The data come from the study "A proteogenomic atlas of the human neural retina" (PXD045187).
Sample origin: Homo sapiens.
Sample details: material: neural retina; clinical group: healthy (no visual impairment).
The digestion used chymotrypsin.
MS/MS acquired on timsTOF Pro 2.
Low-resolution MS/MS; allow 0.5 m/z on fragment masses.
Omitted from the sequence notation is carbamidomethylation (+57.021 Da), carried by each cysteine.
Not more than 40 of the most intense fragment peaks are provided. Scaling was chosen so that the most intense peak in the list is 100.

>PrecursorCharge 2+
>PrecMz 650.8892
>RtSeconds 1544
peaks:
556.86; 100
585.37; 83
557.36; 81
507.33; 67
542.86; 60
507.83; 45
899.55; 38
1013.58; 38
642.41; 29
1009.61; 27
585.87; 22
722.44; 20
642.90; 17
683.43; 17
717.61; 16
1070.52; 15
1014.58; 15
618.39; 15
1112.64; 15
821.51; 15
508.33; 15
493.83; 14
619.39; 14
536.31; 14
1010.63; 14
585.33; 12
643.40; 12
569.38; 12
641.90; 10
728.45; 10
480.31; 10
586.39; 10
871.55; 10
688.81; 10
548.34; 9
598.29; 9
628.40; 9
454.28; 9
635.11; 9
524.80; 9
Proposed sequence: YKGIRPAINVGL (secure, 99%)
Modifications: none
Chemical formula: C60H101N17O15
Theoretical neutral mass: 1299.7663 Da
Cleavages seen: 7 of 11
Source protein: ATP synthase F(1) complex subunit alpha, mitochondrial (ATP5F1A, P25705)
Position in protein: 401-412
Organism: Homo sapiens
Residues whose order the peaks leave open: Y1-K2, G3-R5, A7-I8
Matched peaks: 507.33 b9²⁺ | 556.86 b10²⁺ | 569.38 y11²⁺ or y6-NH3 | 585.37 b11²⁺ | 586.39 y6 | 618.39 b5 | 641.90 precursor-H2O²⁺ | 683.43 y7 | 871.55 a8 | 899.55 b8 | 1009.61 y10 | 1010.63 y10 isotope | 1013.58 b9 | 1014.58 b9 isotope | 1112.64 b10